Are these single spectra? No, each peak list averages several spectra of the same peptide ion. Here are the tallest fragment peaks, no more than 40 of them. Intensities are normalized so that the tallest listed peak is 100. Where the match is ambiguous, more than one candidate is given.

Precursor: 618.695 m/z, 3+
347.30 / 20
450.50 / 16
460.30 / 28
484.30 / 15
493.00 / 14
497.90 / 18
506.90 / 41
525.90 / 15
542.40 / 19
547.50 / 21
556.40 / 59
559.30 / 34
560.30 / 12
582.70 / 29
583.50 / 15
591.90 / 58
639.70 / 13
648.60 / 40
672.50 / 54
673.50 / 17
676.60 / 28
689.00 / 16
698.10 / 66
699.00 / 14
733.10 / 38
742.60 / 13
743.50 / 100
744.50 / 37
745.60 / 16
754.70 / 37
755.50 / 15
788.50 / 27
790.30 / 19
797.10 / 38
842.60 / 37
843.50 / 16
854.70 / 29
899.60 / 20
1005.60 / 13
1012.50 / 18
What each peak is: 347.30 (y3 +AEK), 460.30 (y4 +L), 559.30 (y5 +V), 672.50 (y6 +I), 743.50 (y7 +A), 842.60 (y8 +V), 742.60 (y14++), 484.30 (b4), 899.60 (b8), 450.50 (b8++), 1012.50 (b9 +L), 506.90 (b9++), 556.40 (b10++ +V), 591.90 (b11++ +A), 648.60 (b12++ +I), 698.10 (b13++ +V), 754.70 (b14++ +L), 790.30 (b15++ +A), 854.70 (b16++ +E), 542.40 (y5-NH3), 497.90 (b9-H2O++), 547.50 (b10-H2O++), 689.00 (b13-H2O++), 560.30 (y5 isotope), 673.50 (y6 isotope), 744.50 (y7 isotope), 843.50 (y8 isotope)
Plausible peptides:
  DRVIGTQELVAIVLAEK [firm]
Modified residues: none | Elemental formula: C82H144N22O26 | Calculated monoisotopic mass: 1853.0622 Da | Explained intensity: 76% | Source protein: Altronate oxidoreductase (uxaB, P0A6L7)

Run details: Sample organism: Escherichia coli. Ion dissociation was performed by CID. The fragment scans are low resolution (about ±0.5 m/z).